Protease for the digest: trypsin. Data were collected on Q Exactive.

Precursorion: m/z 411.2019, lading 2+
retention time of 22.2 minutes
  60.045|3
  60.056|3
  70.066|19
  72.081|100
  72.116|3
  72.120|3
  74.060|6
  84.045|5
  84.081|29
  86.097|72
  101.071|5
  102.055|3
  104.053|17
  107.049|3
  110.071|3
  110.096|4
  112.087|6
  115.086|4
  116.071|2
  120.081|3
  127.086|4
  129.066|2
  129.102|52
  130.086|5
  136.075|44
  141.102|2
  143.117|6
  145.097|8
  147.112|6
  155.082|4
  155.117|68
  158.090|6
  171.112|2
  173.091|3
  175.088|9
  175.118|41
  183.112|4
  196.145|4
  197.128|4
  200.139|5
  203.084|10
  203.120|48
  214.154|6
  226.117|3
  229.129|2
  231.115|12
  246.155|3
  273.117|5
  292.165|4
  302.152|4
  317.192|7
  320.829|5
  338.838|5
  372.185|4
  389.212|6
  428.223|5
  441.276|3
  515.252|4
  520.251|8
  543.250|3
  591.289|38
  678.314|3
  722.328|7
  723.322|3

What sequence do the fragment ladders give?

The precursor appears at m/z 411.2019 with charge 2+; its neutral mass is 820.389 Da.

Starting from water plus a proton (19.018), the y series reads from the C-terminus:
y1 175.118: +156.100 = R
y3 389.212: +214.094 = possibly D + V
y4 520.251: +131.039 = M
y5 591.289: +71.038 = A
y6 722.328: +131.039 = M
Interval from the last y ion to the full peptide (MH+): 99.07 = V

b ions, from the N-terminus, starting at a proton (1.007):
b2 231.115: +230.108 = possibly E + T, or M + V
b3 302.152: +71.037 = A

Sequence with mass gaps: VMAM{214.094}R.

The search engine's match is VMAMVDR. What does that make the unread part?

214.094 Da is VD, whose residues add up to 214.095.
Total: 820.394 Da calculated, 820.389 Da from the precursor.

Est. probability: 99%
Peak annotations: {"imm. V": 72.081, "imm. M": 104.053, "imm. R-NH3": 112.087, "y1-NH3+": 158.090, "y1+": 175.118, "a2+": 203.120, "b2+": 231.115, "y2-NH3+": 273.117, "b3+": 302.152, "y3-NH3+": 372.185, "y3+": 389.212, "y4+": 520.251, "y5+": 591.289, "y6+": 722.328}